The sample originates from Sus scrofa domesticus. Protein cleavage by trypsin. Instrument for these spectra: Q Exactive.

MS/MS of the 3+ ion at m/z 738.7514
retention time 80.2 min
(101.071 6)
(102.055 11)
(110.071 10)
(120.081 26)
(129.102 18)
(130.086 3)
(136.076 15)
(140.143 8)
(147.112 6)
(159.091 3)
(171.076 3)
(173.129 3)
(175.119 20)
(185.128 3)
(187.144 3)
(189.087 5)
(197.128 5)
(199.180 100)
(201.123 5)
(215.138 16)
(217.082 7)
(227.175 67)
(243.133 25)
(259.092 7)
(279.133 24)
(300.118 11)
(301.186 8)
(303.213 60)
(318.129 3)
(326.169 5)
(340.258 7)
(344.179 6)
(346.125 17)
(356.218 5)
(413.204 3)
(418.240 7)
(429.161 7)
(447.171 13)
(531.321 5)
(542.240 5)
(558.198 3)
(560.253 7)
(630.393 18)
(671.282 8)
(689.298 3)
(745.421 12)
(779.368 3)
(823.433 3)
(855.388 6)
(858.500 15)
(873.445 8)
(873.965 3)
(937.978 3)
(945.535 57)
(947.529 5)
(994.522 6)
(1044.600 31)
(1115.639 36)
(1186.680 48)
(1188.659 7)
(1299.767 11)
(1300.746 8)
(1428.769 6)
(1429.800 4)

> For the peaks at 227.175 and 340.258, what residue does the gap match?
Delta = 113.083; match: leucine or isoleucine (L/I) (residue mass 113.084).

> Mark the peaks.
199.180: a2; 227.175: b2; 303.213: y2; 945.535: y8; 1186.680: y11; 1115.639: y10; 1044.600: y9; 243.133: int. LE; 175.119: y1; 630.393: y5; 346.125: int. SEE; 215.138: int. LE-CO; 858.500: y7; 447.171: int. ETSE; 745.421: y6; 102.055: immonium E; 300.118: int. ETS-H2O; 1299.767: y12; 217.082: int. SE; 259.092: int. EE; 340.258: b3; 418.240: y3; 344.179: int. LET; 994.522: y18++; 201.123: int. SL; 189.087: int. TS; 326.169: int. LET-H2O; 356.218: int. LLE; 531.321: y4; 173.129: int. SL-CO; 185.128: int. IA; 171.076: int. TS-H2O; 318.129: int. ETS; 937.978: y17++

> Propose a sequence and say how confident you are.
* LLLETSEEIAAVSLDVLDKR (prob. 90%)

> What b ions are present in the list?
b2 and b3.

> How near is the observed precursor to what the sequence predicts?
Referenced to the computed m/z of 738.7458, the error is +7.6 ppm.

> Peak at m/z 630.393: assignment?
The m/z 630.393 peak is y5, meaning the last 5 residues (VLDKR), charge 1+.

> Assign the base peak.
The signal at m/z 199.180 is annotated a2: the first 2 residues (LL), charge 1+, minus CO.